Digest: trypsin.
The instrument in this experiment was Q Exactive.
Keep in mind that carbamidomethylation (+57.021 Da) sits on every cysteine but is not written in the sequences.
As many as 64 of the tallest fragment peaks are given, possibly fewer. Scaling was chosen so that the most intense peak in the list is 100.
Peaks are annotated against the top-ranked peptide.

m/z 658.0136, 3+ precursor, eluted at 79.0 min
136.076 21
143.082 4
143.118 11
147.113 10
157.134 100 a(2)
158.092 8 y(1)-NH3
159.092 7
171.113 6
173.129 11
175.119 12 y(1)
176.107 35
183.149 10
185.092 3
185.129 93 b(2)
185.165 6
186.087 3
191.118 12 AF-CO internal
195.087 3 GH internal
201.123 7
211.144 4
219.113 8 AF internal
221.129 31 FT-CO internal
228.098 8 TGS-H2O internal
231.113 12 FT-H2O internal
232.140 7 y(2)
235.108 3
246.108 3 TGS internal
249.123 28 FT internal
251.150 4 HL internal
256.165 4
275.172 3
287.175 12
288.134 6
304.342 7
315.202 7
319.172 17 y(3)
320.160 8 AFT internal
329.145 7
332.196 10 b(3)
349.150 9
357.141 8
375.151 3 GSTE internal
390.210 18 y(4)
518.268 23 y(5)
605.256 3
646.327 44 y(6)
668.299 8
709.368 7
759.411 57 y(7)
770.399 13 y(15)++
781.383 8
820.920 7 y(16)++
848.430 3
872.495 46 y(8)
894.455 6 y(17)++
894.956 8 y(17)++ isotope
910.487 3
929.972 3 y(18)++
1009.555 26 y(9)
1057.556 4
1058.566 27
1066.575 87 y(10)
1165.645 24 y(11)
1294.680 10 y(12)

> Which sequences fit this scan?
IAFTGSTEVGHLIQQASGR
Assignment confidence: 99%